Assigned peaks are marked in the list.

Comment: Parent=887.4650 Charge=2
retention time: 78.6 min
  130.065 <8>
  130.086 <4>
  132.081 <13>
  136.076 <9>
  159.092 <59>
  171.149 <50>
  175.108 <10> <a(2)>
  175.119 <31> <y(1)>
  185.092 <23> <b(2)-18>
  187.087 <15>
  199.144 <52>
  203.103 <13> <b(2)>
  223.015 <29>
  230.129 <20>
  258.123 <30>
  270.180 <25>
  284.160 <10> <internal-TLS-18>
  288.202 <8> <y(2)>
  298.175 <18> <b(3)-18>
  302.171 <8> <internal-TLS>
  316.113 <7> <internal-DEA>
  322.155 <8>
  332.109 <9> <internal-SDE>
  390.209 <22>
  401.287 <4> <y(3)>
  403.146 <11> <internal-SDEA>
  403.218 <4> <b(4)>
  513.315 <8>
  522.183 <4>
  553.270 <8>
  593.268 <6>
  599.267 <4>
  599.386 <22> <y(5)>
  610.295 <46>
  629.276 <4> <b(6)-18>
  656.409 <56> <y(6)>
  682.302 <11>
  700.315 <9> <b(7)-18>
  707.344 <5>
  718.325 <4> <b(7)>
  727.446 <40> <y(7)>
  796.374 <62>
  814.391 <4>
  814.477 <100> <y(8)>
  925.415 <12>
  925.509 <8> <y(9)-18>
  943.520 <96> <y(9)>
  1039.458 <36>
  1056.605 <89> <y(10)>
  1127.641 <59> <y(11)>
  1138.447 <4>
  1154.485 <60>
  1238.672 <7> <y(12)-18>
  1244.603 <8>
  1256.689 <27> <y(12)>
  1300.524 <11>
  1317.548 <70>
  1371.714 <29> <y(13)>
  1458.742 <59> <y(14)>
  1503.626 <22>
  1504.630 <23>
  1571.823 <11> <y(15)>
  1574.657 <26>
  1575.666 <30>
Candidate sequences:
- TTLSDEALESAGPTLIR | high, 99%
Molecular formula: C75H128N20O29; Mass error: -0.1 ppm; Cleavages seen: 14 of 16
Likely co-fragmented peptide: VVAWYDNEWGYSQR (2+, m/z 886.90): 199.144 b(2), 270.180 b(3), 390.209 y(3), 553.270 y(4), 610.295 y(5), 796.374 y(6), 925.415 y(7), 1039.458 y(8), 1154.485 y(9), 1317.548 y(10), 1503.626 y(11), 1574.657 y(12)

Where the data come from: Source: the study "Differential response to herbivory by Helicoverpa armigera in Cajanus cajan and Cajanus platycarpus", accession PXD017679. Material from Cajanus cajan was analysed. Experimental condition: material: leaf. Proteins were cut into peptides with trypsin. Data were collected on Q Exactive HF.